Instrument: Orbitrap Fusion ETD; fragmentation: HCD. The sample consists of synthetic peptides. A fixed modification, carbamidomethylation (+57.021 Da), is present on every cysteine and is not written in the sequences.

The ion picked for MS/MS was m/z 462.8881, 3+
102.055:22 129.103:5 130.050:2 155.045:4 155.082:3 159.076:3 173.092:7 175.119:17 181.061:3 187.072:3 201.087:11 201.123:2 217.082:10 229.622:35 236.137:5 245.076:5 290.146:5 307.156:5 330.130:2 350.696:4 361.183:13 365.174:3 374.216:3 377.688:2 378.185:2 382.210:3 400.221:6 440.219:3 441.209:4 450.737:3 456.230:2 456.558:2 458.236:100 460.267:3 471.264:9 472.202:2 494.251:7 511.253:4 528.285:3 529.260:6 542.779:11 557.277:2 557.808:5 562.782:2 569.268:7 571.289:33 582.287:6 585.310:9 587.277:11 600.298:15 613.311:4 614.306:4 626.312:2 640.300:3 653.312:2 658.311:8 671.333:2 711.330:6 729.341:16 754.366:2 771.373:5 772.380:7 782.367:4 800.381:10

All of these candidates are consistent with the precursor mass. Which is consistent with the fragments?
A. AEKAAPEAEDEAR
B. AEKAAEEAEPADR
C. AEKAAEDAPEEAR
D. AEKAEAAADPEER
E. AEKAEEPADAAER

The answer is B. Matches (b and y ions) = 6 for A, 13 for B, 7 for C, 7 for D and 8 for E.

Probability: 99%
Annotation: y1 at 175.119 | y2 at 290.146 | y3 at 361.183 | y4 at 458.236 | y4^2+ at 229.622 | y5 at 587.277 | y6 at 658.311 | b2 at 201.087 | b4 at 400.221 | b6 at 600.298 | b7 at 729.341 | b7^2+ at 365.174 | b8 at 800.381 | y4-H2O at 440.219 | y4-NH3 at 441.209 | y5-H2O at 569.268 | y6-H2O at 640.300 | b4-H2O at 382.210 | b6-H2O at 582.287 | b7-H2O at 711.330 | b8-H2O at 782.367 | a2 at 173.092 | a8 at 772.380 | int AD-CO at 159.076 | int AD at 187.072 | int AEE at 330.130 | Imm-E at 102.055